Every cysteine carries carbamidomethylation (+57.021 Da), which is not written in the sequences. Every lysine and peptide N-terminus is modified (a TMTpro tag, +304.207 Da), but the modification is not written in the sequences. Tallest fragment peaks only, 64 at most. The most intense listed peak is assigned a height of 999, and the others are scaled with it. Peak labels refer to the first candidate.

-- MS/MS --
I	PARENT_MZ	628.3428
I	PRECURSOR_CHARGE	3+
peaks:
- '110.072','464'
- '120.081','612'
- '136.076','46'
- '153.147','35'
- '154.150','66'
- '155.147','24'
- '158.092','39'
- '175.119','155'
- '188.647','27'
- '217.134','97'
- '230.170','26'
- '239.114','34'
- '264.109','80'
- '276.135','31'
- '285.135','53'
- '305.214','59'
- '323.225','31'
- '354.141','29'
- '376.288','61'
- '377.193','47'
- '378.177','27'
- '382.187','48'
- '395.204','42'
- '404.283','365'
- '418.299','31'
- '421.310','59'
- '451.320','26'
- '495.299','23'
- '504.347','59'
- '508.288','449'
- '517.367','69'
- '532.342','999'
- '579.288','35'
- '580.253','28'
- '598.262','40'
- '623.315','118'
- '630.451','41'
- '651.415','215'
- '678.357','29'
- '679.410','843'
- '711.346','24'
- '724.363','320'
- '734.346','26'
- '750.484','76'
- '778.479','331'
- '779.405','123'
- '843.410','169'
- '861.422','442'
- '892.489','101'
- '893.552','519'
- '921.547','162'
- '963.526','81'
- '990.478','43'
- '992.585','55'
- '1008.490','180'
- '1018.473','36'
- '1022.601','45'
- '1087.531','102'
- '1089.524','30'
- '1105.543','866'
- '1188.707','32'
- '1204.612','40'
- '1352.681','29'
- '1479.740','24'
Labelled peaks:
110.072 imm. H
120.081 imm. F
136.076 imm. Y
158.092 y_1-NH3
175.119 y_1
239.114 int. HT
276.135 int. QF
285.135 int. FH
305.214 whole tag
354.141 int. HTD
376.288 a_1
377.193 y_3-H2O
378.177 y_3-NH3
382.187 int. PFH
395.204 y_3
404.283 b_1
504.347 a_2
508.288 y_4
532.342 b_2
598.262 int. PFHTD
623.315 y_5
651.415 a_3
679.410 b_3
711.346 int. PFHTDL
724.363 y_6
750.484 a_4
778.479 b_4
843.410 y_7-H2O
861.422 y_7
990.478 y_8-H2O
1008.490 y_8
1022.601 b_6
1087.531 y_9-H2O
1105.543 y_9
1204.612 y_10
1479.740 y_12
Assignment: VQFVPFHTDLGYR - 0.99
Modified residues: only the fixed ones
Elemental formula: C83[13C]7H132N20[15N]2O22
Precursor error: +0.2 ppm
Bonds covered: 11 of 12
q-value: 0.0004
Protein: Lysophosphatidylserine lipase ABHD12 (ABHD12, A0A9F2R4R7)
Organism: Python bivittatus
Observed mass: 1882.007 Da

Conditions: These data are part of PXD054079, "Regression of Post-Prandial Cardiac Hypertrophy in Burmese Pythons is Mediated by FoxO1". This sample is of Python bivittatus origin. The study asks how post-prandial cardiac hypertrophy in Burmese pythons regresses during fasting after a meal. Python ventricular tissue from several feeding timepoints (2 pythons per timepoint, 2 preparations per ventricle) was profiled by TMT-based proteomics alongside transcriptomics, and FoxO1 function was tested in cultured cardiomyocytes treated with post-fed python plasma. The sample: material: heart ventricle tissue; mixed: pooled feeding timepoints (TMT multiplex). Protein digestion was performed with trypsin. Analysis was carried out on Q Exactive HF-X. The peak lists were processed by MaxQuant, which moves fragments of known charge to their 1+ m/z.